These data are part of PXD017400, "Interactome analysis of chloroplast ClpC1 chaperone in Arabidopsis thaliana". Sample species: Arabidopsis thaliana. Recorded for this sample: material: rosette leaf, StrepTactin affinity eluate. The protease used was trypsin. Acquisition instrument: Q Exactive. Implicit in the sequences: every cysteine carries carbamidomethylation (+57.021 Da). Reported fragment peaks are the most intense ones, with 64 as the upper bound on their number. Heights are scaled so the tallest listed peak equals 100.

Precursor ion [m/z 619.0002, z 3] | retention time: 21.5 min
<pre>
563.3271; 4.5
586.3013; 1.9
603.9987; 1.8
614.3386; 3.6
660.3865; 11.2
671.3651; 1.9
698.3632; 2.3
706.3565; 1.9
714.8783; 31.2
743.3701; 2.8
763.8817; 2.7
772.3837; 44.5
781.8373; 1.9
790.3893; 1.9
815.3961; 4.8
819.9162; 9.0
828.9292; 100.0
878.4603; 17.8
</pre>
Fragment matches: 698.3632 y6+ | 614.3386 y11++ | 671.3651 y12++ | 714.8783 y13++ | 772.3837 y14++ | 828.9292 y15++ | 878.4603 y16++ | 706.3565 y13-NH3++ | 763.8817 y14-NH3++ | 819.9162 y15-H2O++
Candidates: {"VVIDSNTGRSKGYGFVR": 0.90}
Mods: none | Elemental formula: C81H131N25O25 | Calculated monoisotopic mass: 1853.9748 Da | Error: +2.1 ppm | Matched intensity: 87% | Bonds covered: 7 of 16 | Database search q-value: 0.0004 | Precursor neutral mass: 1853.979 Da | Residues the ladder does not order: T7-K11, G12-R17